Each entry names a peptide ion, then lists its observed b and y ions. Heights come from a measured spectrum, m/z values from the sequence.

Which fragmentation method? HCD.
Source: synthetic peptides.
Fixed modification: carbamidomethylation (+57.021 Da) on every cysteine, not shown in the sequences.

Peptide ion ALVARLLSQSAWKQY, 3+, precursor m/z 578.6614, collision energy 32
```text
182.081 | 27 (y1)
185.128 | 100 (b2)
256.171 | 2 (b5²⁺)
284.197 | 13 (b3)
310.140 | 31 (y2)
312.661 | 2 (y4²⁺)
312.713 | 4 (b6²⁺)
348.179 | 3 (y5²⁺)
369.255 | 3 (b7²⁺)
391.695 | 2 (y6²⁺)
412.771 | 2 (b8²⁺)
438.235 | 42 (y3)
455.725 | 1 (y7²⁺)
476.801 | 2 (b9²⁺)
499.241 | 1 (y8²⁺)
511.335 | 11 (b5)
520.317 | 4 (b10²⁺)
624.314 | 29 (y4)
624.419 | 19 (b6)
648.875 | 2 (b12²⁺)
690.375 | 4 (y11²⁺)
695.351 | 15 (y5)
725.894 | 35 (y12²⁺)
737.503 | 28 (b7)
775.428 | 90 (y13²⁺)
776.952 | 16 (b14²⁺)
782.383 | 24 (y6)
824.535 | 13 (b8)
831.970 | 4 (y14²⁺)
910.442 | 2 (y7)
952.594 | 7 (b9)
997.474 | 7 (y8)
1039.626 | 4 (b10)
1110.663 | 6 (b11)
1296.742 | 3 (b12)
1424.837 | 1 (b13)
```

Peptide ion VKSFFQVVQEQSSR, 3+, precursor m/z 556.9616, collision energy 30
```text
175.119 | 4 (y1)
228.171 | 5 (b2)
239.124 | 2 (y4²⁺)
262.151 | 5 (y2)
303.646 | 1 (y5²⁺)
305.173 | 1 (b5²⁺)
315.203 | 1 (b3)
349.183 | 17 (y3)
367.675 | 4 (y6²⁺)
369.203 | 14 (b6²⁺)
417.209 | 4 (y7²⁺)
418.737 | 6 (b7²⁺)
462.271 | 2 (b4)
468.271 | 1 (b8²⁺)
477.242 | 26 (y4)
530.773 | 1 (y9²⁺)
604.307 | 1 (y10²⁺)
606.284 | 52 (y5)
721.357 | 3 (y12²⁺)
734.343 | 100 (y6)
737.398 | 33 (b6)
785.405 | 2 (y13²⁺)
833.411 | 35 (y7)
836.466 | 41 (b7)
932.480 | 11 (y8)
935.535 | 8 (b8)
1060.538 | 1 (y9)
1063.594 | 2 (b9)
1192.636 | 1 (b10)
```

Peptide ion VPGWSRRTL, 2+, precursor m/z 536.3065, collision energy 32
```text
132.102 | 24 (y1)
197.128 | 22 (b2)
420.235 | 11 (b7²⁺)
470.759 | 21 (b8²⁺)
486.772 | 100 (y8²⁺)
875.485 | 13 (y7)
```

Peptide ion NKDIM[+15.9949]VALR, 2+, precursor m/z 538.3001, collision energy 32
```text
175.119 | 21 (y1)
243.145 | 20 (b2)
288.203 | 5 (y2)
358.172 | 27 (b3)
359.240 | 14 (y3)
359.718 | 2 (y6²⁺)
458.309 | 19 (y4)
471.256 | 8 (b4)
481.279 | 41 (y8²⁺)
605.344 | 33 (y5)
618.292 | 1 (b5)
717.360 | 4 (b6)
718.428 | 44 (y6)
788.397 | 1 (b7)
833.455 | 100 (y7)
961.550 | 1 (y8)
```

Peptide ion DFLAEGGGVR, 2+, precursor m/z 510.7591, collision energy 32
```text
175.119 | 7 (y1)
263.103 | 57 (b2)
274.187 | 1 (y2)
331.209 | 1 (y3)
376.187 | 14 (b3)
388.230 | 4 (y4)
445.252 | 42 (y5)
447.224 | 4 (b4)
574.294 | 54 (y6)
645.331 | 100 (y7)
758.416 | 50 (y8)
```

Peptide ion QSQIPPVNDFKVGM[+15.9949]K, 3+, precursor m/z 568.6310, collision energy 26
```text
147.113 | 1 (y1)
216.098 | 3 (b2)
344.156 | 5 (b3)
351.170 | 1 (y3)
363.204 | 2 (y6²⁺)
420.718 | 1 (y7²⁺)
450.238 | 1 (y4)
457.241 | 3 (b4)
477.739 | 2 (y8²⁺)
554.293 | 1 (b5)
575.800 | 6 (y10²⁺)
578.333 | 1 (y5)
624.326 | 100 (y11²⁺)
680.868 | 5 (y12²⁺)
725.401 | 2 (y6)
744.898 | 1 (y13²⁺)
779.390 | 1 (b14²⁺)
788.414 | 1 (y14²⁺)
840.428 | 1 (y7)
954.471 | 3 (y8)
1053.540 | 1 (y9)
1150.593 | 2 (y10)
1247.645 | 1 (y11)
```